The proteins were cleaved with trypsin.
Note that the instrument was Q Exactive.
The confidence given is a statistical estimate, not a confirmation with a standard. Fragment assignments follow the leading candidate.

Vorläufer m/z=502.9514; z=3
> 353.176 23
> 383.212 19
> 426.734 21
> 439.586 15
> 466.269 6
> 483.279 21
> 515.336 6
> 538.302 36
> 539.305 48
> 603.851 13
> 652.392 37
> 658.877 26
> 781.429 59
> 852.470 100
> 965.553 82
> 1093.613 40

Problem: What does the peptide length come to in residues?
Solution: 13 amino acid residues.

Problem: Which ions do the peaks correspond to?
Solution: 383.212 y3 +HAR, 539.305 y4 +K[Formyl], 652.392 y5 +I, 781.429 y6 +E, 852.470 y7 +A, 426.734 y7^2+, 965.553 y8 +L, 483.279 y8^2+, 1093.613 y9 +Q, 603.851 y10^2+ +L, 538.302 y9-18^2+, 658.877 y11-18^2+

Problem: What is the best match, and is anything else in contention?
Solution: TAQLQLAEIK[Formyl]HAR
Estimated confidence: 90%

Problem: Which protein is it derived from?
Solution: Chlorophyll a-b binding protein CP29.1, chloroplastic (LHCB4.1, Q07473), residues 235 to 247; number of other genes with the same peptide: 1.